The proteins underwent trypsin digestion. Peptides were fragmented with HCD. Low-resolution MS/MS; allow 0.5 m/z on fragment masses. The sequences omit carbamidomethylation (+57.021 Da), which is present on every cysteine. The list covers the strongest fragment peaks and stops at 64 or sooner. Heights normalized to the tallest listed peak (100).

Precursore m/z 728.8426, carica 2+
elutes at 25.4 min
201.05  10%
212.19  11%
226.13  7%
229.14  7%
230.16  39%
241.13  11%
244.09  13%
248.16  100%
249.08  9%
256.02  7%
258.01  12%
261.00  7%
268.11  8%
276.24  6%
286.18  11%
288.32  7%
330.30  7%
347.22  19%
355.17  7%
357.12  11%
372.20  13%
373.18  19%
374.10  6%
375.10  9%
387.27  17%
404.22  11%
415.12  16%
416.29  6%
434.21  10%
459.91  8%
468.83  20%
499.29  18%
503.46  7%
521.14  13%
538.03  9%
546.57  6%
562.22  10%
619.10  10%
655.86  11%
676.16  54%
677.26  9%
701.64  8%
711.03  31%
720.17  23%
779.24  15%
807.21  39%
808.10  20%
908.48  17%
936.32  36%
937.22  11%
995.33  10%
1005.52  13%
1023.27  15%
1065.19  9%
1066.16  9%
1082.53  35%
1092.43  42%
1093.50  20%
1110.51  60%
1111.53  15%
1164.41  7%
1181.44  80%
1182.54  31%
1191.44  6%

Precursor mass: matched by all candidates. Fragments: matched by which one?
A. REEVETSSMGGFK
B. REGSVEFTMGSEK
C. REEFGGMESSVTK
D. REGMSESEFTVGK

C = REEFGGMESSVTK. For the b and y ions, the match counts are 7 for A, 4 for B, 16 for C and 3 for D.

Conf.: secure
Peak labels: 248.16 = y_2; 347.22 = y_3; 434.21 = y_4; 521.14 = y_5; 286.18 = b_2; 415.12 = b_3; 562.22 = b_4; 619.10 = b_5; 676.16 = b_6; 807.21 = b_7; 404.22 = b_7(2+); 936.32 = b_8; 468.83 = b_8(2+); 1023.27 = b_9; 1110.51 = b_10; 655.86 = b_12(2+); 268.11 = b_2-18; 1092.43 = b_10-18; 1191.44 = b_11-18; 258.01 = a_2; 387.27 = a_3; 677.26 = b_6 M+1; 808.10 = b_7 M+1; 937.22 = b_8 M+1; 1093.50 = b_10-18 M+1; 1111.53 = b_10 M+1